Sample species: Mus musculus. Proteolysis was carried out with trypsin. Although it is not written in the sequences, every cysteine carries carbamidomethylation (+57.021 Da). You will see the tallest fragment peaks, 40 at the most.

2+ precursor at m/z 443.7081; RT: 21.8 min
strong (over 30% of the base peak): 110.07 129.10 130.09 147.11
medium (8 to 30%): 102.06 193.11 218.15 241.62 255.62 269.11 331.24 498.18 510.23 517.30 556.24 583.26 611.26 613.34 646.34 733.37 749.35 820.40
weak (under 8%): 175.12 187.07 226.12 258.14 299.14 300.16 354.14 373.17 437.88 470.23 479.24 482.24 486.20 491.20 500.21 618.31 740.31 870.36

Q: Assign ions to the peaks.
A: {"y1 +K": 147.11, "y5": 618.31, "y6 +M": 749.35, "b2 +HM": 269.11, "b4 +DN": 498.18, "b5 +L": 611.26, "y1-18": 129.10, "y1-17": 130.09, "y2-18": 258.14, "a5": 583.26, "immonium E": 102.06, "immonium H": 110.07}

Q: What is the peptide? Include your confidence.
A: {"HMDNLEK": "99%"}

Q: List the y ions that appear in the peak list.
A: y1, y5 and y6.